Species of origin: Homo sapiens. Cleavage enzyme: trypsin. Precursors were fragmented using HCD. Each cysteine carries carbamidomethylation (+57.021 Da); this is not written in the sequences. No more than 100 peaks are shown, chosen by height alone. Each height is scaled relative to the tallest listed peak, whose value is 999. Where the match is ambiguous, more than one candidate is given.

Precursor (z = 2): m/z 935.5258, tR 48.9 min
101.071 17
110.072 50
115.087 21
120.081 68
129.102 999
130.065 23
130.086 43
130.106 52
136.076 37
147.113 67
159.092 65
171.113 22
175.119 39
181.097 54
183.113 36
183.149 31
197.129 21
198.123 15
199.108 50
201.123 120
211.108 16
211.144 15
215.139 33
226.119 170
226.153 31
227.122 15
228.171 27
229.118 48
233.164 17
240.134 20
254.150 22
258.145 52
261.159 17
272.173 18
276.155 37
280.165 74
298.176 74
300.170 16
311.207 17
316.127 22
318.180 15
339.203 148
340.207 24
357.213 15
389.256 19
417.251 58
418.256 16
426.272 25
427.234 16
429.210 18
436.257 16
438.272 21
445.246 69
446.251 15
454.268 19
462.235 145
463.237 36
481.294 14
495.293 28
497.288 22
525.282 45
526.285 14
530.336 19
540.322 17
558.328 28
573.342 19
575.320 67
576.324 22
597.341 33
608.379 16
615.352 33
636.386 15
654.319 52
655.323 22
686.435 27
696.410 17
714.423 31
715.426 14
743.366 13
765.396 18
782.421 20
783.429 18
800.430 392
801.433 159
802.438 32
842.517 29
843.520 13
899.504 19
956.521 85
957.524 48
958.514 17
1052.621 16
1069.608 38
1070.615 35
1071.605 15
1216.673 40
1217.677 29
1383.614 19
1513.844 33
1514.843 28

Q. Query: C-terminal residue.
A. Residue: lysine (K).

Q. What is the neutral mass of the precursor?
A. M = (m/z − 1.00728) × 2 = 1869.037 Da.

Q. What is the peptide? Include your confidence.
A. EVKPTVFIGVPQIWEK, 99%

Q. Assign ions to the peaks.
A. y1 147.11, y2 276.16, y3 462.24, y4 575.32, y6 800.43, y7 899.50, y8 956.52, y9 1069.61, y10 1216.67, y13 1513.84, b2 229.12, b3 357.21, b4 454.27, y1-H2O 129.10, y1-NH3 130.09, y2-H2O 258.15, y6-H2O 782.42, b2-H2O 211.11, b3-H2O 339.20, b4-H2O 436.26, b10-H2O 1052.62, a2 201.12, a4 426.27, int(GVP) 254.15, int(PTV-H2O) 280.17, int(PTV) 298.18, int(FIG) 318.18, int(VFIG) 417.25, int(VPQI) 438.27, int(PTVF) 445.25, int(PQIW) 525.28, int(PTVFI) 558.33, int(PTVFIG) 615.35, immonium Q 101.07, immonium F 120.08, immonium W 159.09, y1-H2O isotope 130.11, b3-H2O isotope 340.21, int(VFIG) isotope 418.26, int(PTVF) isotope 446.25, y3 isotope 463.24, int(PQIW) isotope 526.29, y4 isotope 576.32, y6-H2O isotope 783.43, y6 isotope 801.43, y6 2nd isotope 802.44, y8 isotope 957.52, y9 isotope 1070.62, y10 isotope 1217.68, y13 isotope 1514.84

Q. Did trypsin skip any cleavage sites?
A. It has none.

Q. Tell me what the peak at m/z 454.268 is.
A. The peak at m/z 454.268 is the ion b4, which here means the first 4 residues (EVKP), charge 1+.

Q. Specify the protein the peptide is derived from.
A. Long-chain-fatty-acid--CoA ligase ACSBG2 (ACSBG2, Q5FVE4), residues 311 to 326.

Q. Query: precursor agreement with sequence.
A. By calculation the m/z is 935.5273, which means an error of -1.6 ppm.